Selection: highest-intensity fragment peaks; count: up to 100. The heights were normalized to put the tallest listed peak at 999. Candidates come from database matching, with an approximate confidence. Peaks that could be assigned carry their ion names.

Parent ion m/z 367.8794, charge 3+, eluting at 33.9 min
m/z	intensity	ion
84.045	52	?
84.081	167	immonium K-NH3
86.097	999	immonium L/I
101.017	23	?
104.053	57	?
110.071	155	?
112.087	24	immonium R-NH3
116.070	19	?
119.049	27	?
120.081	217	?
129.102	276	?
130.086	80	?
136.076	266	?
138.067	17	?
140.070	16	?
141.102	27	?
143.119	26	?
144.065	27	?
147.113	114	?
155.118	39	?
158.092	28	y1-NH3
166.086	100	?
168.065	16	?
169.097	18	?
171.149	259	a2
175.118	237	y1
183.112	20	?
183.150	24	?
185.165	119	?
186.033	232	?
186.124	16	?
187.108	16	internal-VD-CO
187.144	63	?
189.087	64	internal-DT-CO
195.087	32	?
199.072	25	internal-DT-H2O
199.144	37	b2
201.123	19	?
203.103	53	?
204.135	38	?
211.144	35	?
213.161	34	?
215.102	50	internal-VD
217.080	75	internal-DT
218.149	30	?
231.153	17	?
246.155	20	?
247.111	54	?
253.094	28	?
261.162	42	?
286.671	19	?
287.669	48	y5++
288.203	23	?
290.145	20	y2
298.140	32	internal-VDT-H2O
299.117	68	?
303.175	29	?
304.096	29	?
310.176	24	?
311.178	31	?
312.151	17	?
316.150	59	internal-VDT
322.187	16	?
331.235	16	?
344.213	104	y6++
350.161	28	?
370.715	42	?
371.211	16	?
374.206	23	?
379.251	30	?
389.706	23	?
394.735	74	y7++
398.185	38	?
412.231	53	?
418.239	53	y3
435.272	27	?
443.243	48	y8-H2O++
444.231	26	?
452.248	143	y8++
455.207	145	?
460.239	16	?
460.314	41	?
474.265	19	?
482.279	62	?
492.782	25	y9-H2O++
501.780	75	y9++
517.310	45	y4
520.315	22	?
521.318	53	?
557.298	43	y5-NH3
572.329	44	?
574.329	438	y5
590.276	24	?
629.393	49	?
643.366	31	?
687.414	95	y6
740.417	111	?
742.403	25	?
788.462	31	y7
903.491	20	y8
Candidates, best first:
1. VVDTIGVKDR (confidence 99%)
Modifications: none | Elemental formula: C47H84N14O16 | Calculated mass: 1100.6190 Da | Error: -2.4 ppm | Matched intensity: 48% | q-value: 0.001 | Protein match: 3-hexulose-6-phosphate synthase (SAMN05192545_1345, A0ABY0UBX5) | Position in protein: 108-117 | Residues the ladder does not order: none

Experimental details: The sample derives from Maribacter sp. MAR_2009_72. The sample: strain: MAR_2009_72 (DSM 29384); material: cells; medium: HaHa_100V with 0.3 g/L casamino acids; treatment: galactose; dose: 2 g/L; time: harvest at OD600 0.25. The protease used was trypsin. Setup: Q Exactive HF, HCD.